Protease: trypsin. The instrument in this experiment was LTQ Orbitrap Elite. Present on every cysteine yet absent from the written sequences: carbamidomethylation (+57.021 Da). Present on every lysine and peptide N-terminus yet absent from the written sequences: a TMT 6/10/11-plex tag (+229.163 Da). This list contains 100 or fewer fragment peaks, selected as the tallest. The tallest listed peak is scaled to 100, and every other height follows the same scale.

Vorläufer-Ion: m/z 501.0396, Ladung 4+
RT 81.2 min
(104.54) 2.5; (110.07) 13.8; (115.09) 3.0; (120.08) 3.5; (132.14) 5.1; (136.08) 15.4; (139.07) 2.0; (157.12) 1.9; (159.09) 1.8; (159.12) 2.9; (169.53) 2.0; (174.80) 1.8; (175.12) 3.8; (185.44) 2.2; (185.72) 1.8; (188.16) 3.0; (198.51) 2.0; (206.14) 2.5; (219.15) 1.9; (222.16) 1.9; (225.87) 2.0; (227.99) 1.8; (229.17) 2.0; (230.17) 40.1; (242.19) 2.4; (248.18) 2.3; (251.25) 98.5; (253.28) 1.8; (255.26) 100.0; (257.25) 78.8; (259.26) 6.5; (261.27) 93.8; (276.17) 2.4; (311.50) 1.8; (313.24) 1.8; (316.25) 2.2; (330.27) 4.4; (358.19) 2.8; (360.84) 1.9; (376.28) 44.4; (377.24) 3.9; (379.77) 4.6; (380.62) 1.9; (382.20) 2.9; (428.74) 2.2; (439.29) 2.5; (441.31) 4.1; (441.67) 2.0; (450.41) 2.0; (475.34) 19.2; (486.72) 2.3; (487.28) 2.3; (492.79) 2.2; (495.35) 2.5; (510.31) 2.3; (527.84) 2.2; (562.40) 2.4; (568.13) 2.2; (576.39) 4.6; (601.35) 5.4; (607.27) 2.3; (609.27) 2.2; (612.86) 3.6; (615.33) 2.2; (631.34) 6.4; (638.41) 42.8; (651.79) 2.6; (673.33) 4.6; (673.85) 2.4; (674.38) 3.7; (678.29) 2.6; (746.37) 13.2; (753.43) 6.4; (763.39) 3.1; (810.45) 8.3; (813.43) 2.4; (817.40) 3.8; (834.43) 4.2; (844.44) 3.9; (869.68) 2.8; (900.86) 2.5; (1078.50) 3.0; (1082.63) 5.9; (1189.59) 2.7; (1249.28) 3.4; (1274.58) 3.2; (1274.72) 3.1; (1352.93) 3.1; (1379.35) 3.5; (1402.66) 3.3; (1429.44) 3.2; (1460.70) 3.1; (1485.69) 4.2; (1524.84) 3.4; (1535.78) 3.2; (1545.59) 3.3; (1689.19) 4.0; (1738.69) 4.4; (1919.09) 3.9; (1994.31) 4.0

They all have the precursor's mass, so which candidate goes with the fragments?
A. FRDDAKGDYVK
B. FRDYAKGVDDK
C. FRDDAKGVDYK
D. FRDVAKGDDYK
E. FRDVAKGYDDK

Choose A, FRDDAKGDYVK. How many b and y ions match? 10 for A, 3 for B, 8 for C, 3 for D and 3 for E.

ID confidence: 99%
Fragment ions:
- 376.28: y_1
- 475.34: y_2
- 638.41: y_3
- 753.43: y_4
- 810.45: y_5
- 377.24: b_1
- 763.39: b_4
- 382.20: b_4^2+
- 834.43: b_5
- 813.43: b_10^2+
- 631.34: b_3-NH3
- 746.37: b_4-NH3
- 817.40: b_5-NH3
- 673.85: b_8-NH3^2+
- 601.35: int(DAKG)
- 120.08: immonium F
- 136.08: immonium Y
- 230.17: tag ion